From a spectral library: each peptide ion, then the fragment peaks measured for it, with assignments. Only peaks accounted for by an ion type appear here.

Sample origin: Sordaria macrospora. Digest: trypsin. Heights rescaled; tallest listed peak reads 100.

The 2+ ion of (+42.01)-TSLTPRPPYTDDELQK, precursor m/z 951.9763
147.1128 32.8 y1, 213.0867 13.1 b2-H2O, 242.1497 7.4 LQ internal, 245.0764 3.0 DE internal, 254.1611 2.9 PR internal, 257.1606 28.0 y2-H2O, 258.1447 52.0 y2-NH3, 275.1708 34.8 y2, 302.1717 9.4 SLT internal, 316.1859 13.0 a3
326.1705 18.9 b3-H2O, 344.1817 31.1 b3, 388.2540 21.6 y3, 427.2202 3.5 b4-H2O, 445.2282 35.4 b4, 499.2871 7.6 y4-H2O, 517.2961 26.1 y4, 632.3235 25.3 y5, 670.3912 4.3 a6, 698.3839 38.1 b6
729.8616 7.9 y12++, 780.3819 4.1 y13++, 848.3945 2.5 y7, 942.9678 14.8 prec-H2O++, 943.4495 13.5 prec-NH3++, 1156.5890 14.1 b10, 1187.5592 2.9 y10-H2O, 1205.5671 28.7 y10, 1271.6245 53.1 b11, 1386.6498 82.8 b12
1441.6819 10.1 y12-NH3, 1458.7292 34.3 y12, 1487.6968 11.1 a13, 1515.6919 100.0 b13, 1628.7792 82.3 b14, 1756.8440 46.5 b15
ID confidence: high, 99%

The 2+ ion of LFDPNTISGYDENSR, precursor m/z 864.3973
136.0755 3.3 immonium Y, 175.1189 3.5 y1, 184.1079 1.9 PN-CO internal, 212.1028 11.2 PN internal, 233.1646 13.4 a2, 261.1597 4.7 b2, 295.1396 8.0 PNT-H2O internal, 313.1507 12.4 PNT internal, 327.1294 2.1 DPN internal, 376.1898 10.3 b3
426.2367 3.2 PNTI internal, 428.1774 4.7 DPNT internal, 505.2368 10.5 y4, 620.2615 7.5 y5, 667.8038 7.8 y12-H2O++, 668.2925 5.5 y12-NH3++, 670.3236 2.4 b6-H2O, 676.8064 14.5 y12++, 688.3329 3.6 b6, 801.4075 2.9 b7
840.3467 25.5 y7, 909.3668 2.6 y8-H2O, 927.3801 100.0 y8, 1040.4612 30.9 y9, 1123.4946 2.4 y10-H2O, 1141.5103 21.6 y10, 1255.5530 11.6 y11, 1334.5858 5.3 b12-H2O, 1352.6077 34.7 b12, 1467.6334 9.8 y13
ID confidence: high, 99%

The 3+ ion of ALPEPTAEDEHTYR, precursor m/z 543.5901
136.0756 5.5 immonium Y, 157.1337 32.9 a2, 171.1129 9.0 PT-CO internal, 173.0920 2.3 TA internal, 175.1181 4.1 y1, 181.0968 4.1 PT-H2O internal, 185.1281 9.5 b2, 199.1077 54.6 PT internal, 227.1026 36.0 PE internal, 252.1342 4.1 PTA-H2O internal
270.1443 2.2 PTA internal, 338.1830 3.6 y2, 344.1641 2.1 y5-H2O++, 353.1716 3.6 y5++, 399.1867 3.6 EPTA internal, 439.2299 10.1 y3, 510.7223 5.7 y8++, 514.2146 5.3 PTAED internal, 561.2471 8.1 y9++, 576.2896 10.2 y4
643.2602 1.1 PTAEDE internal, 665.2884 5.7 y11-H2O++, 687.3204 1.0 y5-H2O, 705.3333 10.9 y5, 722.8184 2.2 y12++, 820.3584 14.6 y6, 931.3865 1.8 y7-H2O, 949.3977 14.9 y7, 1020.4391 33.9 y8, 1103.4697 5.5 y9-H2O
1121.4917 22.1 y9, 1200.5258 10.8 y10-H2O, 1218.5435 100.0 y10
ID confidence: high, 99%

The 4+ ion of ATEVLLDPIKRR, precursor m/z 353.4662
102.0550 3.2 immonium E, 112.0869 2.1 immonium R-NH3, 145.0970 7.1 a2, 155.0814 10.3 b2-H2O, 157.1088 1.0 y1-H2O, 173.0920 9.1 b2, 175.1189 15.7 y1, 183.1498 6.6 PI-CO internal, 185.0920 1.0 DP-CO internal, 185.1653 2.7 VL-CO internal
201.1231 8.4 EV-CO internal, 203.1018 6.3 TE-CO internal, 211.1446 1.1 PI internal, 213.0864 3.4 DP internal, 213.1591 1.0 VL internal, 229.1187 5.7 EV internal, 231.0968 6.5 TE internal, 284.1243 22.1 b3-H2O, 286.7031 1.8 y4++, 302.1341 16.9 b3
326.7167 6.3 y5-NH3++, 330.1677 5.2 TEV internal, 373.2090 6.5 a4, 383.1930 4.0 b4-H2O, 392.7414 10.9 y6++, 401.2038 14.2 b4, 442.2898 5.4 y3-NH3, 449.2855 13.0 y7++, 459.3148 5.4 y3, 486.2925 2.0 a5
496.2747 6.0 b5-H2O, 505.8280 6.6 y8++, 514.2909 2.5 b5, 572.3984 1.4 y4, 652.4210 2.8 y5-NH3, 669.4509 100.0 y5
ID confidence: high, 99%

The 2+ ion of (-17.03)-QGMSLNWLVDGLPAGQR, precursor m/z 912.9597
171.1128 5.6 GL internal, 173.1284 32.4 SL-CO internal, 175.1194 19.3 y1, 201.1232 7.7 SL internal, 300.1019 7.0 b3, 301.1292 4.8 NW internal, 359.1376 5.9 a4, 360.1988 6.8 y3, 369.1223 22.1 b4-H2O, 387.1317 20.5 b4
414.2081 5.4 y4-NH3, 482.2082 30.6 b5-H2O, 500.2150 5.9 b5, 511.2635 5.0 y5-NH3, 528.2899 100.0 y5, 614.2610 13.0 b6, 698.3948 71.0 y7, 800.3343 66.2 b7, 813.4197 67.2 y8, 1025.5740 40.6 y10
1211.6655 8.1 y11
ID confidence: high, 99%

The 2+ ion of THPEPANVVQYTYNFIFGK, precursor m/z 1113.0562
204.1342 23.7 y2, 211.1181 6.3 a2, 239.1137 100.0 b2, 283.1398 12.3 PAN internal, 351.2014 48.8 y3, 382.2063 15.7 PANV internal, 464.2830 13.4 y4, 465.2051 29.3 b4, 481.2761 7.7 PANVV internal, 509.2345 6.4 PEPAN internal
608.2992 7.2 PEPANV internal, 611.3555 9.2 y5, 846.3974 6.6 b8, 888.4578 10.3 y7, 989.5106 18.1 y8, 1073.5242 7.5 b10, 1152.5587 15.2 y9, 1263.5923 18.4 y10-NH3, 1280.6039 18.0 y10, 1379.6753 18.6 y11
1614.7211 62.5 b14, 1760.8750 17.1 y15, 1874.8783 10.3 b16, 1986.9878 54.4 y17
ID confidence: high, 99%